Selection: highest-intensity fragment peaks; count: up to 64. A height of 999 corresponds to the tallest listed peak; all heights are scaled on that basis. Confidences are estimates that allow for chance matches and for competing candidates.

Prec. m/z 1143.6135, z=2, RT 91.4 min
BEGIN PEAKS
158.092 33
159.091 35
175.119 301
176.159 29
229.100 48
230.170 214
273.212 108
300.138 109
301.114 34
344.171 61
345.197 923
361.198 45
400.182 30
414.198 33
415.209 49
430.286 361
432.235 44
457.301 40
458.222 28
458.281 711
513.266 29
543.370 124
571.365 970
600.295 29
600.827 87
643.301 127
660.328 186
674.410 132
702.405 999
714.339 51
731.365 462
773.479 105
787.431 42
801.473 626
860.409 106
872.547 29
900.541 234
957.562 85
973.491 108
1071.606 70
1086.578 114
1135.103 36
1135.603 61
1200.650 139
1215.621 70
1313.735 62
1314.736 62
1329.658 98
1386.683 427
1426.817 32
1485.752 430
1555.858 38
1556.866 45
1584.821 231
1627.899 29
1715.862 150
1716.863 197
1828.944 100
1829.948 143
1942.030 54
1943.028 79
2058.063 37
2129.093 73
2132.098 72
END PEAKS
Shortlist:
- [+229.1629]-DILMVVGNEIIEAPMAWR, 0.99
Precursor mass error: +0.4 ppm | Bond coverage: 16 of 17 | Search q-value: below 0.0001 | Protein's organism: Mus musculus | Observed mass: 2285.212 Da | Order taken from the database: P14-M15
Identified fragments:
mz,ion
158.092,y1-NH3
159.091,immonium W
175.119,y1
229.100,internal-PM
230.170,whole tag
300.138,internal-APM
301.114,internal-GNE
344.171,y2-NH3
345.197,b1
361.198,y2
400.182,internal-VGNE
414.198,internal-GNEI
415.209,y3-NH3
430.286,a2
432.235,y3
458.281,b2
543.370,a3
571.365,b3
643.301,y5-NH3
660.328,y5
674.410,a4
702.405,b4
714.339,y6-NH3
731.365,y6
773.479,a5
801.473,b5
860.409,y7
872.547,a6
900.541,b6
957.562,b7
973.491,y8
1071.606,b8
1086.578,y9
1135.103,parent-NH3^2
1135.603,parent-NH3^2+i
1200.650,b9
1215.621,y10
1313.735,b10
1314.736,b10+i
1329.658,y11
1386.683,y12
1426.817,b11
1485.752,y13
1555.858,b12
1556.866,b12+i
1584.821,y14
1715.862,y15
1716.863,y15+i
1828.944,y16
1829.948,y16+i
1942.030,y17
1943.028,y17+i

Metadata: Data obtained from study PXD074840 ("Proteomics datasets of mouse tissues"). The sample was taken from Mus musculus. Experimental condition: strain: C57BL/6N; sex: male and female mixed in TMT set. The proteins underwent trypsin digestion. The mass spectrometer used was Orbitrap Exploris 240, with HCD as the fragmentation method.